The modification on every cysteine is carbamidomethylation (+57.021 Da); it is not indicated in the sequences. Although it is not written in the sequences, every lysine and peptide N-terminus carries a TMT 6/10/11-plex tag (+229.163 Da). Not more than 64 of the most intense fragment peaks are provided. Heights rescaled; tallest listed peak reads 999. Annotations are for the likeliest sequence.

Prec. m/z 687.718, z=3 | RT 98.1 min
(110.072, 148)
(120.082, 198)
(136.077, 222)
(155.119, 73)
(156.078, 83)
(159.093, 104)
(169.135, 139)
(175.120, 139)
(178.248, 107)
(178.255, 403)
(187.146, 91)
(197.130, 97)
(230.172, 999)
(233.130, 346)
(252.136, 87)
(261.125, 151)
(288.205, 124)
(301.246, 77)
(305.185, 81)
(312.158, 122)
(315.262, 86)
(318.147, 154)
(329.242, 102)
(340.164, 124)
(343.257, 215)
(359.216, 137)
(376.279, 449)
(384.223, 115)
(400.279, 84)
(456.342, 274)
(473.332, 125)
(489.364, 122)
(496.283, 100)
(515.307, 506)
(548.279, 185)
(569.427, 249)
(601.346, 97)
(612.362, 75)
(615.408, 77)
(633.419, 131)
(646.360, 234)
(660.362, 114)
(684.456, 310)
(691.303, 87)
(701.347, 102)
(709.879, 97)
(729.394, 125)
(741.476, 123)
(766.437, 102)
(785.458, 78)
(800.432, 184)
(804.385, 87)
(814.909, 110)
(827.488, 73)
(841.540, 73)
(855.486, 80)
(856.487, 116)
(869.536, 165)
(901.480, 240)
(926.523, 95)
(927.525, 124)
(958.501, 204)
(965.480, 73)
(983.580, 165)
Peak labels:
y1: 175.12
y2: 288.21
y6: 646.36
y9: 965.48
b1: 343.26
b2: 456.34
b3: 569.43
b4: 684.46
b5: 741.48
b6: 869.54
b7: 983.58
y7-CH4SO: 729.39
y8-CH4SO: 800.43
y9-CH4SO: 901.48
a1: 315.26
a6: 841.54
intact tag: 230.17
Match: IIIDGQNLTAM(ox)SAAELR, very strong, 99%
Mods: oxidation on M11 | Chemical formula: C85[13C]4H154N23[15N]O29S | Theoretical neutral mass: 2060.1139 Da | Matched intensity: 36% | Bonds covered: 11 of 16 | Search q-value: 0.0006 | Measured neutral mass: 2060.132 Da

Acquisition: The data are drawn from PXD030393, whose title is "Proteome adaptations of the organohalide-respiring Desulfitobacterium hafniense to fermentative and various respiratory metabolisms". Sample from Desulfitobacterium hafniense DCB-2. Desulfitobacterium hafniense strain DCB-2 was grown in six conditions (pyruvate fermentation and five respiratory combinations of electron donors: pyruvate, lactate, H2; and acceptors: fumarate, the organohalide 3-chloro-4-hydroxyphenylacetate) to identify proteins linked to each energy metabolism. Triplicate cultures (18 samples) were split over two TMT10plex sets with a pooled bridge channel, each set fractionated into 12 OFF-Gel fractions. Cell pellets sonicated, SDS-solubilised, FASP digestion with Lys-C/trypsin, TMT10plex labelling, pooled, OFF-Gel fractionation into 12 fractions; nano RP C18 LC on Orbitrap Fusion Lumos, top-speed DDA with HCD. Recorded for this sample: strain: DCB-2; material: cells; extract: OFF-Gel peptide fraction; fraction: 01. The protease here was trypsin. Spectra from Orbitrap Fusion Lumos, fragmentation method HCD.